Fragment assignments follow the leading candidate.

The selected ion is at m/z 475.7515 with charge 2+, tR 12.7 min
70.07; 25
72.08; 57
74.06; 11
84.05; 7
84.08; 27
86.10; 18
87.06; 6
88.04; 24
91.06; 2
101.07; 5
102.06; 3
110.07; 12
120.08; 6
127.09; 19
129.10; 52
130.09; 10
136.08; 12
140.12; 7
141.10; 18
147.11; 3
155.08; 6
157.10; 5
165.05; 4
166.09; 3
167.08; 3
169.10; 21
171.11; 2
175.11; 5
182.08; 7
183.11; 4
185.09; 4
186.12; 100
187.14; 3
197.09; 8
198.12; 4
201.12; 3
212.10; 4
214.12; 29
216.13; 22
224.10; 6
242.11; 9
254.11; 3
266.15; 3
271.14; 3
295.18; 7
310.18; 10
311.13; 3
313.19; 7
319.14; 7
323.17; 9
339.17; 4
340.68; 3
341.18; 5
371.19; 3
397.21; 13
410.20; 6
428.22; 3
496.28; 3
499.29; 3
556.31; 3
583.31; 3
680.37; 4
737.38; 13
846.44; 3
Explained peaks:
mz,ion
182.08,y1
310.18,y2
397.21,y3
496.28,y4
583.31,y5
680.37,y6
340.68,y6²⁺
737.38,y7
214.12,b2
271.14,b3
197.09,b2-NH3
254.11,b3-NH3
87.06,a1
186.12,a2
127.09,internal-GP-CO
129.10,internal-VG-CO
155.08,internal-GP
157.10,internal-VG
167.08,internal-PS-H2O
185.09,internal-PS
198.12,internal-SK-H2O
216.13,internal-SK
224.10,internal-GPS-H2O
242.11,internal-GPS
341.18,internal-VGPS
371.19,internal-PSVS
499.29,internal-PSVSK
70.07,Imm-P
72.08,Imm-V
84.08,Imm-K-NH3
136.08,Imm-Y
Possible sequences:
#1 NVGPSVSKY, 0.99
Monoisotopic mass: 949.4869 Da
Mass error: +1.6 ppm
Source protein: Fibronectin (FN1, P02751)
Location: 1043-1051
Neutral mass: 949.488 Da
Order taken from the database: N1-V2

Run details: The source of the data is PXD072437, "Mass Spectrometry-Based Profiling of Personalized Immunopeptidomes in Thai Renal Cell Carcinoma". The sample was taken from Homo sapiens. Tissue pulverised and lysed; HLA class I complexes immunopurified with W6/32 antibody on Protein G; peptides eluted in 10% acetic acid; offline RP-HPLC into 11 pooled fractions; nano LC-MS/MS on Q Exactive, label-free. No protease was added before measurement. Instrument = Q Exactive HF.